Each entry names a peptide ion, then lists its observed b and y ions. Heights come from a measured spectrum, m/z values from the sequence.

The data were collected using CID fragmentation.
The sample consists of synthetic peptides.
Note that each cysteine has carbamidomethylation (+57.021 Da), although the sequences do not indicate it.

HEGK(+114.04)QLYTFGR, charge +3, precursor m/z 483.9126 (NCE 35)
175.119 4 y1
232.140 5 y2
240.632 2 y4 2+
267.109 10 b2
283.638 10 b4 2+
322.164 5 y5 2+
324.130 1 b3
347.667 16 b5 2+
379.209 28 y3
404.209 72 b6 2+
442.735 7 y7 2+
480.257 18 y4
536.265 9 b8 2+
563.804 2 y8 2+
566.268 9 b4
592.315 8 y9 2+
609.799 4 b9 2+
638.309 1 b10 2+
643.320 100 y5
656.836 3 y10 2+
694.327 13 b5
756.404 19 y6
807.411 8 b6
884.462 1 y7

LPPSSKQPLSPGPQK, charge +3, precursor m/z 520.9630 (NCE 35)
211.144 6 b2
412.237 2 y8 2+
474.779 2 b9 2+
613.330 2 y6
627.346 1 y12 2+
675.872 100 y13 2+
724.399 3 y14 2+
738.414 1 b7

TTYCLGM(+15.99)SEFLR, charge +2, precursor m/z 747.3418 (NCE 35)
288.203 5 y2
366.166 1 b3
435.271 17 y3
526.197 6 b4
564.314 14 y4
639.281 9 b5
646.294 100 y10 2+
651.346 20 y5
696.302 4 b6
798.381 13 y6
843.338 4 b7
855.403 90 y7
930.370 2 b8
968.487 39 y8
1059.412 5 b9
1128.518 29 y9
1206.481 3 b10
1291.581 8 y10
1319.565 5 b11

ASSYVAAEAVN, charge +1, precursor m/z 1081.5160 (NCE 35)
503.246 2 y5
574.283 1 y6
579.277 1 b6
650.314 4 b7
673.352 2 y7
779.357 15 b8
850.394 40 b9
949.463 100 b10

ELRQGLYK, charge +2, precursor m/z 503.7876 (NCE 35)
147.113 5 y1
292.661 7 b5 2+
310.176 22 y2
399.235 5 b3
439.266 100 y7 2+
480.282 5 y4
584.315 2 b5
608.340 5 y5
697.399 41 b6
764.441 5 y6
860.462 46 b7

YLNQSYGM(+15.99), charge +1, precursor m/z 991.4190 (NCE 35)
386.138 14 y3
391.198 14 b3
473.170 29 y4
519.256 41 b4
601.229 23 y5
606.288 58 b5
715.272 86 y6
769.352 100 b6
826.373 54 b7
828.356 7 y7

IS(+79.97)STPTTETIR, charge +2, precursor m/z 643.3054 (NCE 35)
281.090 3 b2
288.203 5 y2
310.174 1 y5 2+
368.122 6 b3
389.251 16 y3
409.224 15 y7 2+
469.169 16 b4
503.264 3 y9 2+
518.293 8 y4
566.222 4 b5
586.763 13 y10 2+
619.341 24 y5
667.270 2 b6
720.389 5 y6
817.441 100 y7
897.360 2 b8
918.489 6 y8
998.408 1 b9
1005.521 10 y9
1111.492 2 b10
1172.520 3 y10

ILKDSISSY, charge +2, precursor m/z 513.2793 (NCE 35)
182.081 67 y1
227.175 23 b2
269.113 30 y2
355.270 4 b3
356.145 24 y3
379.226 7 b7 2+
400.195 16 y7 2+
422.742 95 b8 2+
456.737 11 y8 2+
469.229 16 y4
470.297 21 b4
556.261 4 y5
557.329 5 b5
670.413 40 b6
671.288 19 y6
757.445 22 b7
799.383 100 y7
844.477 82 b8
912.467 14 y8